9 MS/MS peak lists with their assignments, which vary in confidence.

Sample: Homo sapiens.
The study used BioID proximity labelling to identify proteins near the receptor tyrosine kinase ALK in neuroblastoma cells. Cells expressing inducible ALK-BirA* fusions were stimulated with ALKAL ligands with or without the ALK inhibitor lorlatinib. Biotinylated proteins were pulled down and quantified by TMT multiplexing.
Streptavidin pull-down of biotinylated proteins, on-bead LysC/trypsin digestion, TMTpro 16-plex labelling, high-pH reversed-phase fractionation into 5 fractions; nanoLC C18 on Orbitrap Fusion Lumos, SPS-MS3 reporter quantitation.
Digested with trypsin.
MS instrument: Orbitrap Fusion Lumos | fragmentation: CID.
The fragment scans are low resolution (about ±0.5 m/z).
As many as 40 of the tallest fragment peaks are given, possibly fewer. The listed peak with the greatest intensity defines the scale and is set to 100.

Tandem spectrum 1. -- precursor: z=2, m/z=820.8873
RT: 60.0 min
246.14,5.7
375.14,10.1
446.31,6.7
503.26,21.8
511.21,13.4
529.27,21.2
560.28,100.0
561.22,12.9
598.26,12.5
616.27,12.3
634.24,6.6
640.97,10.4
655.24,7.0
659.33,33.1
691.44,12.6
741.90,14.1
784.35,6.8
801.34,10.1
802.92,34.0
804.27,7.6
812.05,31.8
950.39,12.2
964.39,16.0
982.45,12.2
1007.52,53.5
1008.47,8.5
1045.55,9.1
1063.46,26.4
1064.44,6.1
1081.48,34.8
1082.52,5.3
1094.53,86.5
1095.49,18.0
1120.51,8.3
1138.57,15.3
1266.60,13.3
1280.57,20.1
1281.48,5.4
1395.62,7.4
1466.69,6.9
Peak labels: no ion series assigned
Peptide: unknown

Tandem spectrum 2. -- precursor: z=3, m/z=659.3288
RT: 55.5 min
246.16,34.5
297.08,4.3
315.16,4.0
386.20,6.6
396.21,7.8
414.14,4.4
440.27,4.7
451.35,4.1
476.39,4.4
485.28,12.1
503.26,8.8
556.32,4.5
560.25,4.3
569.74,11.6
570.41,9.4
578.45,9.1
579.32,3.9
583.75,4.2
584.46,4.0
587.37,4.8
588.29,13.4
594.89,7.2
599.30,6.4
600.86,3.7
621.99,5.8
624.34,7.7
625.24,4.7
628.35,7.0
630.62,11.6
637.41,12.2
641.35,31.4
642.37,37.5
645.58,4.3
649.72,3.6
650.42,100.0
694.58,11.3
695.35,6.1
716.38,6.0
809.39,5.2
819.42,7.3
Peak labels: no ion series assigned
Peptide: none found

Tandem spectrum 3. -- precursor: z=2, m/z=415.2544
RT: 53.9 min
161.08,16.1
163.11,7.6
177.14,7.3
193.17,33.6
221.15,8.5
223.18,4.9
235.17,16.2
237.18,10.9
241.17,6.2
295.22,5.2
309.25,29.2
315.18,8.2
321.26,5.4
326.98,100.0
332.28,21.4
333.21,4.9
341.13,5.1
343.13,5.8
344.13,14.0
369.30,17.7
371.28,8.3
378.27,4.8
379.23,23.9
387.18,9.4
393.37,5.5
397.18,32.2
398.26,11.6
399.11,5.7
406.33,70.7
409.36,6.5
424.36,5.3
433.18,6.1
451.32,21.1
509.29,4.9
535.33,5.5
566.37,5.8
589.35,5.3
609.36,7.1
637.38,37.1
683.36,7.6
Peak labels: no ion series assigned
Peptide: not identified

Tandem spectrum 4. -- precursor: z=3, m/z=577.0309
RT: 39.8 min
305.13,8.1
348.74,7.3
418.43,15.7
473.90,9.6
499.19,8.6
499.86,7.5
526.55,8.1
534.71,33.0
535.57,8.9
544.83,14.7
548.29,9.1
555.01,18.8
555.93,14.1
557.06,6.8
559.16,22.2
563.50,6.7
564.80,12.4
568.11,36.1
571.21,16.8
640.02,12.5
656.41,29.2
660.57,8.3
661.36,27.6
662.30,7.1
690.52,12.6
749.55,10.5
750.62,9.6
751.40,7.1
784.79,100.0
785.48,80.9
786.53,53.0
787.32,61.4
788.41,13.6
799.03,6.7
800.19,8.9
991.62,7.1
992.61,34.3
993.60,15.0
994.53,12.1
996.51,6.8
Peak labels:
m/z 418.43: b1
m/z 534.71: y4++
m/z 571.21: precursor-H2O+++
m/z 640.02: b7++
m/z 656.41: y7++
m/z 661.36: b4
m/z 662.30: b4 iso1
Peptide: [TMTpro]-IAGDANK[TMTpro]K[TMTpro] - low, 60%

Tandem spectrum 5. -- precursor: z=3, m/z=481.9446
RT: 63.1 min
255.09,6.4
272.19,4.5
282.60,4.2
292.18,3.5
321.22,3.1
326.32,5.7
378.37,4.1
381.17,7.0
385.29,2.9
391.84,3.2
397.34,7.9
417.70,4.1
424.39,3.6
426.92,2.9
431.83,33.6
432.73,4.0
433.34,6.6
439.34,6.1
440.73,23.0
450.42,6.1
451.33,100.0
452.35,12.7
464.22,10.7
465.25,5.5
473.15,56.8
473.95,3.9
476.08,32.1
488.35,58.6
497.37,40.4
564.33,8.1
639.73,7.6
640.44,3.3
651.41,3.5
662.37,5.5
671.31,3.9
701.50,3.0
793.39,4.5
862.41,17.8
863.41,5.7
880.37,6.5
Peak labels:
m/z 326.32: y3++
m/z 391.84: y4++
m/z 397.34: b4++
m/z 431.83: b5-H2O++
m/z 433.34: y1-H2O
m/z 440.73: b5++
m/z 451.33: y1
m/z 452.35: y1 iso1
m/z 476.08: precursor-H2O+++
m/z 488.35: b6-H2O++
m/z 497.37: b6++
m/z 564.33: y2
m/z 651.41: y3
m/z 662.37: b3
m/z 793.39: b4
m/z 862.41: b5-H2O
m/z 863.41: b5-H2O iso1
m/z 880.37: b5
Peptide: [TMTpro]-MPEMSIK[TMTpro] - medium, 75%

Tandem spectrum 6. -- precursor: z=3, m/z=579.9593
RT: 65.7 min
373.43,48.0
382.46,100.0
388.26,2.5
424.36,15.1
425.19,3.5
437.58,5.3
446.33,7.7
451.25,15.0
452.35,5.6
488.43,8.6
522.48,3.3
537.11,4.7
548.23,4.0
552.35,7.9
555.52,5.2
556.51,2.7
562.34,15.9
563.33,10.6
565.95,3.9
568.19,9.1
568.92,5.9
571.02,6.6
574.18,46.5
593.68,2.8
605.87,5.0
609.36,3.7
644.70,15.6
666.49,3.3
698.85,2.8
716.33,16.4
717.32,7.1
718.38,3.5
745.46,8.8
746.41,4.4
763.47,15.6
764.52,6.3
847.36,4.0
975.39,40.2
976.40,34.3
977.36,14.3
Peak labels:
m/z 373.43: y5-H2O++
m/z 382.46: y5++
m/z 424.36: b4++
m/z 446.33: y6++
m/z 451.25: y1
m/z 452.35: y1 iso1
m/z 488.43: b5++
m/z 552.35: y2
m/z 574.18: precursor-H2O+++
m/z 609.36: y3
m/z 644.70: b9++
m/z 666.49: y4
m/z 716.33: b3
m/z 717.32: b3 iso1
m/z 745.46: y5-H2O
m/z 763.47: y5
m/z 764.52: y5 iso1
m/z 847.36: b4
m/z 975.39: b5
Peptide: [TMTpro]-DC[Methylthio]FMQPGGTK[TMTpro] - high, 99%
PTMs: a TMTpro tag on the N-terminus, methylthio (MMTS) blocking on C2 and a TMTpro tag on K10
Calculated monoisotopic mass: 1736.8545 Da

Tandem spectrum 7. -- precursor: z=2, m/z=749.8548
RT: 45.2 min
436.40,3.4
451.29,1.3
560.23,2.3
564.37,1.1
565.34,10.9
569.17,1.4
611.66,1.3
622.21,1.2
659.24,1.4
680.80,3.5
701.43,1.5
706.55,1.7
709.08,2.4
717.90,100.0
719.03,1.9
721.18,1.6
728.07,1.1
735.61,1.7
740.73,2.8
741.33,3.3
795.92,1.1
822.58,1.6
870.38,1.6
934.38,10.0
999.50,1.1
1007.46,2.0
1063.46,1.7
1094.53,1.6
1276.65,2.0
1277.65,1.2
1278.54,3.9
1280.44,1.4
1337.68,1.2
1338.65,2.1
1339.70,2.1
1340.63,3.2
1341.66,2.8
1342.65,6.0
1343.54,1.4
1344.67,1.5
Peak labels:
m/z 436.40: b1
m/z 565.34: y2
m/z 934.38: b5
Peptide: [TMTpro]-MSC[Methylthio]M[Oxidation]DNK[TMTpro] - fairly high, 85%
PTMs: a TMTpro tag on the N-terminus, methylthio (MMTS) blocking on C3, oxidation on M4 and a TMTpro tag on K7
Calculated monoisotopic mass: 1497.6945 Da

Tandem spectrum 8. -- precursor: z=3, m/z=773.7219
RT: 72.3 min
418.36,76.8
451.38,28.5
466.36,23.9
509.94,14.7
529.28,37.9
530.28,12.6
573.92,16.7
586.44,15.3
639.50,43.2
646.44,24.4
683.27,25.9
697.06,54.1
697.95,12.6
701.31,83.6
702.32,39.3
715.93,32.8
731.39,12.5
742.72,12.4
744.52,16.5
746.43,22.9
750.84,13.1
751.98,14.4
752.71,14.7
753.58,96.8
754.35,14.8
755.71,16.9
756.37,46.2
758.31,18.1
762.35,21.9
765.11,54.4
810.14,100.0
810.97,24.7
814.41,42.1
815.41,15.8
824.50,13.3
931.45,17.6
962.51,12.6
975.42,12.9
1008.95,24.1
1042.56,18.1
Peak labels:
m/z 418.36: b1
m/z 529.28: y5
m/z 530.28: y5 iso1
m/z 586.44: y6
m/z 639.50: b9++
m/z 683.27: y7-H2O
m/z 697.06: b10++
m/z 701.31: y7
m/z 702.32: y7 iso1
m/z 731.39: b4
m/z 744.52: b11-H2O++
m/z 753.58: b11++
m/z 810.14: b12++
m/z 814.41: y8
m/z 815.41: y8 iso1
m/z 931.45: b6
m/z 1042.56: y10
Peptide: [TMTpro]-IPSEEASQMDLLDGPGAER - fairly high, 90%
PTMs: a TMTpro tag on the N-terminus
Calculated monoisotopic mass: 2318.1385 Da

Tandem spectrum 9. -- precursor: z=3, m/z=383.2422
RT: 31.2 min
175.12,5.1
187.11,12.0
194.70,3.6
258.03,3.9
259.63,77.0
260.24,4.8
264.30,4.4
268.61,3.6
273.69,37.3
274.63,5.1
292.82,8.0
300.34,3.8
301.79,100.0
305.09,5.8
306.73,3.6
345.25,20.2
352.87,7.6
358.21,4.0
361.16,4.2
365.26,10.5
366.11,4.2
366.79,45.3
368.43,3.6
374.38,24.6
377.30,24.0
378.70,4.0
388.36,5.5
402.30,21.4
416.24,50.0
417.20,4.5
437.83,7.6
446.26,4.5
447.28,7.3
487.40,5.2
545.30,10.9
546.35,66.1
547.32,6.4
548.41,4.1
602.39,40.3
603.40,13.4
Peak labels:
m/z 175.12: y1
m/z 292.82: y6-H2O++
m/z 301.79: y6++
m/z 345.25: y3
m/z 377.30: precursor-H2O+++
m/z 402.30: b6++
m/z 447.28: b2
m/z 487.40: b8++
m/z 545.30: y5
m/z 546.35: b3
m/z 547.32: b3 iso1
m/z 602.39: y6
Peptide: [TMTpro]-AAVGSLLGR - medium, 75%